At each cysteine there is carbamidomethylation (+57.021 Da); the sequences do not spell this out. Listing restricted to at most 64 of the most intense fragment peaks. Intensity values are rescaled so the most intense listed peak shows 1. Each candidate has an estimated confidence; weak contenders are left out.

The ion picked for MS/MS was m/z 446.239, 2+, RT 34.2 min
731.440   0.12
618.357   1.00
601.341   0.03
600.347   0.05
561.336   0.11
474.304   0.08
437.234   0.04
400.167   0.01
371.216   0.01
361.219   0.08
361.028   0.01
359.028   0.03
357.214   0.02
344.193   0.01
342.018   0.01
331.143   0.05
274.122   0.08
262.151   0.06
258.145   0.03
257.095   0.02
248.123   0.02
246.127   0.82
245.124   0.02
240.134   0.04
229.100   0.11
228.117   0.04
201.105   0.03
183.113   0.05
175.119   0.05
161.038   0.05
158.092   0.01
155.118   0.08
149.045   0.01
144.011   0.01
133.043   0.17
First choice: CLGSLVSR - 0.99
PTMs: only the fixed ones
Chemical formula: C36H66N12O12S
Calculated mass: 890.4644 Da
Protein: C3/C5 convertase (LOC127363596, A0A8C4EH92)
Protein positions: 515-522
Measured neutral mass: 890.463 Da
Fragment matches:
* 133.04 = a1
* 158.09 = y1-NH3
* 175.12 = y1
* 240.13 = internal LGS-H2O
* 245.12 = y2-NH3
* 246.13 = a2
* 258.15 = internal LGS
* 262.15 = y2
* 274.12 = b2
* 331.14 = b3
* 344.19 = y3-NH3
* 357.21 = internal GSLV
* 361.22 = y3
* 400.17 = b4-H2O
* 437.23 = precursor-H2O^2+
* 474.30 = y4
* 561.34 = y5
* 600.35 = y6-H2O
* 618.36 = y6
* 731.44 = y7

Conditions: Sample origin: Dicentrarchus labrax. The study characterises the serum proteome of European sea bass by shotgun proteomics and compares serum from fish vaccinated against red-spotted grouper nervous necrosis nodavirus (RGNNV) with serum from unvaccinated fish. Recorded for this sample: material: blood serum. Proteolysis: trypsin. Measurements were performed with Orbitrap Exploris 480 as the instrument.